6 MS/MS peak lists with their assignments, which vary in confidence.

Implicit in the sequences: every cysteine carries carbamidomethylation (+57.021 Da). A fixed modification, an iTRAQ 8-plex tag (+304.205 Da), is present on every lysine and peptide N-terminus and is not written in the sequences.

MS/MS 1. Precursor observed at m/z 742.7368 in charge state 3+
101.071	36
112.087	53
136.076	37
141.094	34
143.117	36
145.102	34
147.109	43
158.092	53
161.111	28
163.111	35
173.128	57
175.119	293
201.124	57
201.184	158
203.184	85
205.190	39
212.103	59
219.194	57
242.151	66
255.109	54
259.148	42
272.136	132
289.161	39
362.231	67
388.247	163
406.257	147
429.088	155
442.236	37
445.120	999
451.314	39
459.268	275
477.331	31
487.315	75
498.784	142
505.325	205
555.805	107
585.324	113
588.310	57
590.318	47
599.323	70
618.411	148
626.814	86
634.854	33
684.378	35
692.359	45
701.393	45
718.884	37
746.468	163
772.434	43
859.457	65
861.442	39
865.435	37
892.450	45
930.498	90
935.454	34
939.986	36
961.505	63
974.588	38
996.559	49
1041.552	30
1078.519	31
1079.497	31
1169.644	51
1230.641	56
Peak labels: 175.119 (y_1 +R), 289.161 (y_2 +N), 459.268 (y_4 +GI), 588.310 (y_5 +E), 701.393 (y_6 +L), 772.434 (y_7 +A), 859.457 (y_8 +S), 930.498 (y_9 +A), 1230.641 (y_12 +NSV), 861.442 (y_16²⁺), 406.257 (b_1 +T), 505.325 (b_2 +V), 618.411 (b_3 +L), 746.468 (b_4 +Q), 996.559 (b_6 +ID[+21.9819]), 158.092 (y_1-NH3), 272.136 (y_2-NH3), 442.236 (y_4-NH3), 487.315 (b_2-H2O), 477.331 (a_2), 101.071 (imm(Q)), 112.087 (imm(R-NH3))
Likeliest peptide: TVLQIDNSVASALEGINR + a sodium ion in place of a proton (+21.982 Da) (site open)
Conf.: high, 90%

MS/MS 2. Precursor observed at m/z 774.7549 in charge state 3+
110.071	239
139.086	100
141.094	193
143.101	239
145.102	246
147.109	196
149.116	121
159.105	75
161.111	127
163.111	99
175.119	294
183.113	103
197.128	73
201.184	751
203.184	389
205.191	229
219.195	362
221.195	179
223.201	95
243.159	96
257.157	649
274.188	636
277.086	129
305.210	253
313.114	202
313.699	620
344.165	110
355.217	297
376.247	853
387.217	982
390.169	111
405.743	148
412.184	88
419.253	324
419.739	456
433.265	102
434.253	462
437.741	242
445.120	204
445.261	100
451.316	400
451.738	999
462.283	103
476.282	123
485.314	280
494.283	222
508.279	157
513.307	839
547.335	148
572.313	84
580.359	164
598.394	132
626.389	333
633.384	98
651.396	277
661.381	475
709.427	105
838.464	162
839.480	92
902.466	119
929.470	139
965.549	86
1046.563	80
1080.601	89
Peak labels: 451.316 (y_1 +K), 580.359 (y_2 +E), 651.396 (y_3 +A), 965.549 (y_7), 376.247 (b_1 +A), 513.307 (b_2 +H), 257.157 (b_2²⁺), 626.389 (b_3 +L), 313.699 (b_3²⁺), 387.217 (b_4²⁺ +M[+15.9949]), 902.466 (b_5 +E), 451.738 (b_5²⁺), 508.279 (b_6²⁺ +I), 572.313 (b_7²⁺ +Q), 633.384 (y_3-H2O), 709.427 (b_4-CH4SO), 838.464 (b_5-CH4SO), 485.314 (a_2), 598.394 (a_3), 277.086 (internal M[+15.9949]E), 390.169 (internal LM[+15.9949]E), 110.071 (imm(H)), 305.210 (cleaved tag), 839.480 (b_5-CH4SO+i)
Likeliest peptide: AHLM[+15.9949]EIQVN[+0.9840]GGTVAEK
Conf.: high, 90%
Intensity explained: 48%

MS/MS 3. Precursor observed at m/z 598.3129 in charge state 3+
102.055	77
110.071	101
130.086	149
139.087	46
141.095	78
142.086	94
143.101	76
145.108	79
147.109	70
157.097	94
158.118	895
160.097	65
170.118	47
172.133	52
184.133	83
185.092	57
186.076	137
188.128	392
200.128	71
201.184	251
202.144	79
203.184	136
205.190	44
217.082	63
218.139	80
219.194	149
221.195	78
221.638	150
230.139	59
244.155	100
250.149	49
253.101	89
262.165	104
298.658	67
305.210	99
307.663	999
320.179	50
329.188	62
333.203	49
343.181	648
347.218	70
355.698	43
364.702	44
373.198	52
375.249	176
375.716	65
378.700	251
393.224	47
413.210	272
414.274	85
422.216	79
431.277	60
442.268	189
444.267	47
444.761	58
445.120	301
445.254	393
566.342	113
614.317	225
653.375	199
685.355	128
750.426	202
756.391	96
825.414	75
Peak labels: 566.342 (y_2 +KD), 653.375 (y_3 +S), 750.426 (y_4 +P), 375.716 (y_4²⁺), 442.268 (b_1 +H), 221.638 (b_1²⁺), 250.149 (b_2²⁺ +G), 614.317 (b_3 +D), 307.663 (b_3²⁺), 685.355 (b_4 +A), 343.181 (b_4²⁺), 756.391 (b_5 +A), 378.700 (b_5²⁺), 422.216 (b_6²⁺ +S), 298.658 (b_3-H2O²⁺), 825.414 (b_6-H2O), 413.210 (b_6-H2O²⁺), 414.274 (a_1), 157.097 (internal PS-CO), 185.092 (internal PS), 217.082 (internal SE), 102.055 (imm(E)), 110.071 (imm(H)), 305.210 (cleaved tag)
Likeliest peptide: HGDAASEAPSKD
Conf.: very high, 99%
Intensity explained: 47%

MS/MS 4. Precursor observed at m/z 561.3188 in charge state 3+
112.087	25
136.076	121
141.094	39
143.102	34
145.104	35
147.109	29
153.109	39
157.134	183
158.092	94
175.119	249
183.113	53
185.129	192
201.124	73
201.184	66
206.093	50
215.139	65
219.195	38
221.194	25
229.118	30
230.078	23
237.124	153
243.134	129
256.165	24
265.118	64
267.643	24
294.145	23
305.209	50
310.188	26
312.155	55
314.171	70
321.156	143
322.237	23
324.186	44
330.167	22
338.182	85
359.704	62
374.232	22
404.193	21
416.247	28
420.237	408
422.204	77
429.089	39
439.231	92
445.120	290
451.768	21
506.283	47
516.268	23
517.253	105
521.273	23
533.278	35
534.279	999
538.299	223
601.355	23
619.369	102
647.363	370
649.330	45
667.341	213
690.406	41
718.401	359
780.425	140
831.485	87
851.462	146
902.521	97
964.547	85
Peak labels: 175.119 (y_1 +R), 338.182 (y_2 +Y), 439.231 (y_3 +T), 538.299 (y_4 +V), 667.341 (y_5 +E), 780.425 (y_6 +L), 851.462 (y_7 +A), 964.547 (y_8 +L), 420.237 (b_1 +N[+0.9840]), 534.279 (b_2 +N), 647.363 (b_3 +I), 718.401 (b_4 +A), 831.485 (b_5 +L), 902.521 (b_6 +A), 158.092 (y_1-NH3), 321.156 (y_2-NH3), 422.204 (y_3-NH3), 521.273 (y_4-NH3), 649.330 (y_5-H2O), 516.268 (b_2-H2O), 517.253 (b_2-NH3), 506.283 (a_2), 619.369 (a_3), 690.406 (a_4), 157.134 (internal IA-CO), 183.113 (internal VT-H2O), 185.129 (internal IA), 201.124 (internal VT), 215.139 (internal LE-CO), 229.118 (internal EV), 237.124 (internal TY-CO), 243.134 (internal LE), 256.165 (internal ALA), 265.118 (internal TY), 312.155 (internal EVT-H2O), 314.171 (internal ALE), 330.167 (internal EVT), 112.087 (imm(R-NH3)), 136.076 (imm(Y)), 305.209 (cleaved tag)
Likeliest peptide: N[+0.9840]NIALALEVTYR
Conf.: high, 95%
Intensity explained: 84%

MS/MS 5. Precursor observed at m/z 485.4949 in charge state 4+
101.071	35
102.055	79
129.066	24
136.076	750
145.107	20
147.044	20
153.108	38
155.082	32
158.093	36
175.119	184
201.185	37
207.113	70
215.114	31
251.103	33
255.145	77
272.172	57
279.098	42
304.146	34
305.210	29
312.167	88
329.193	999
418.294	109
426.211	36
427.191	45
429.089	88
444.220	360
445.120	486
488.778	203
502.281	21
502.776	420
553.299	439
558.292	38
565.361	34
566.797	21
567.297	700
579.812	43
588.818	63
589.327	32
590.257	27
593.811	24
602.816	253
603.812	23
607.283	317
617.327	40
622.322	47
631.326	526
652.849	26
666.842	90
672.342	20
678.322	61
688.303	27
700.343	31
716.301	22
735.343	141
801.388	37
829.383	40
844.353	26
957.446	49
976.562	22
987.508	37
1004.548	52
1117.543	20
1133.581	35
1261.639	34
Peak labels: 175.119 (y_1 +R), 272.172 (y_2 +P), 329.193 (y_3 +G), 444.220 (y_4 +D), 607.283 (y_5 +Y), 304.146 (y_5²⁺), 678.322 (y_6 +A), 735.343 (y_7 +G), 418.294 (b_1 +I), 565.361 (b_2 +F), 1004.548 (b_6), 502.776 (b_6²⁺), 1133.581 (b_7 +E), 567.297 (b_7²⁺), 602.816 (b_8²⁺ +A), 1261.639 (b_9 +G), 631.326 (b_9²⁺), 666.842 (b_10²⁺ +A), 158.093 (y_1-NH3), 255.145 (y_2-NH3), 312.167 (y_3-NH3), 426.211 (y_4-H2O), 427.191 (y_4-NH3), 590.257 (y_5-NH3), 987.508 (b_6-NH3), 558.292 (b_7-H2O²⁺), 593.811 (b_8-H2O²⁺), 622.322 (b_9-H2O²⁺), 976.562 (a_6), 101.071 (internal AG-CO), 129.066 (internal AG), 155.082 (internal GP), 251.103 (internal YD-CO), 279.098 (internal YD), 102.055 (imm(E)), 136.076 (imm(Y)), 305.210 (cleaved tag)
Likeliest peptide: IFRD[-18.0106]GEEAGAYDGPR
Conf.: low, 55%
Lower-ranked matches: IFRDGE[-18.0106]EAGAYDGPR, very low, 35%
Localization is not certain.

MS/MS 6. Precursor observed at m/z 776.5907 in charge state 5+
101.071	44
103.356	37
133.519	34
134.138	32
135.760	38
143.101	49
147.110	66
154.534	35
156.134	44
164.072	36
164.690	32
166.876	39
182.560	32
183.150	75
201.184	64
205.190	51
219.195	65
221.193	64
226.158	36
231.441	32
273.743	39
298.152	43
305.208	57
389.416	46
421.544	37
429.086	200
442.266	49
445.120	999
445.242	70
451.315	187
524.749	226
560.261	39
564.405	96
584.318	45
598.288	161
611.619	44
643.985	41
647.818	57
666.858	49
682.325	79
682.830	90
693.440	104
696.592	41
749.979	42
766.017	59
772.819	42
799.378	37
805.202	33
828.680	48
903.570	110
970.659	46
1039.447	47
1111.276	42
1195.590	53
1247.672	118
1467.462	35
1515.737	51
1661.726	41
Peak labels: 451.315 (y_1 +K), 226.158 (y_1²⁺), 564.405 (y_2 +I), 693.440 (y_3 +E), 903.570 (y_5 +PI), 442.266 (b_1 +H), 524.749 (b_7²⁺), 1195.590 (b_8 +F), 598.288 (b_8²⁺), 647.818 (b_9²⁺ +V), 682.325 (b_10-H2O²⁺), 799.378 (b_12-H2O²⁺), 101.071 (imm(Q)), 305.208 (cleaved tag), 682.830 (b_10-H2O²⁺+i)
Likeliest peptide: HGFETGDFVSFSEVQGM[+15.9949]VQLNGCQPIEIK picked at isotope +1
Conf.: low, 45%
Lower-ranked matches: HGFETGDFVSFSEVQGM[+15.9949]VQLN[+0.9840]GCQPIEIK, very low, 35%
The 1 Da shift has two readings: isotope or deamidation.

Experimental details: Species of origin: Rattus rattus. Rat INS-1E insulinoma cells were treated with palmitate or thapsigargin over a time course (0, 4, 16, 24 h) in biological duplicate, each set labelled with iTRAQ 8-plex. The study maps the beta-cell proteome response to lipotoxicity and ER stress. Protease for the digest: trypsin. Measured on LTQ Orbitrap Velos (HCD).